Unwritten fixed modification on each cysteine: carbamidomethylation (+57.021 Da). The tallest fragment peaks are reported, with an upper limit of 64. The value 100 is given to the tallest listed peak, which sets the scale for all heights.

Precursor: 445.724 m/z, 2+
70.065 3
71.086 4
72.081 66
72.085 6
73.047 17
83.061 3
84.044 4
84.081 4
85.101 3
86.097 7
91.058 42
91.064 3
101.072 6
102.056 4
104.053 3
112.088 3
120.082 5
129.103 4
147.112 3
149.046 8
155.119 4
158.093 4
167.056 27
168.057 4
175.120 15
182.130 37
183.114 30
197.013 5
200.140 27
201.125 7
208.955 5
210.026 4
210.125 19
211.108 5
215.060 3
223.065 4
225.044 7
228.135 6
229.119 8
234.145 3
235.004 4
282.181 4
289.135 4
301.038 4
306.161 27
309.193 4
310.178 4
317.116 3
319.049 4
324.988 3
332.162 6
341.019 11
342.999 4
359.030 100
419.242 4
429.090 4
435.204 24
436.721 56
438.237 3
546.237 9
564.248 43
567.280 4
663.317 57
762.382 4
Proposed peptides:
- QVVEEMR [secure, 99%]
PTMs: none; Chemical formula: C36H63N11O13S; Monoisotopic mass: 889.4328 Da; Matched intensity: 52%; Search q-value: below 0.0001; Measured neutral mass: 889.433 Da
Matched peaks:
- 175.120: y1
- 306.161: y2
- 435.204: y3
- 564.248: y4
- 663.317: y5
- 332.162: y5 2+
- 762.382: y6
- 228.135: b2
- 158.093: y1-NH3
- 289.135: y2-NH3
- 546.237: y4-H2O
- 210.125: b2-H2O
- 211.108: b2-NH3
- 309.193: b3-H2O
- 310.178: b3-NH3
- 438.237: b4-H2O
- 567.280: b5-H2O
- 101.072: a1
- 200.140: a2
- 436.721: precursor-H2O 2+
- 201.125: int VE-CO
- 229.119: int VE
- 72.081: imm. V
- 84.044: imm. E-H2O
- 102.056: imm. E
- 104.053: imm. M
- 112.088: imm. R-NH3

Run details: Enzymatic digestion was performed using trypsin. The experiment used Q Exactive as its mass spectrometer.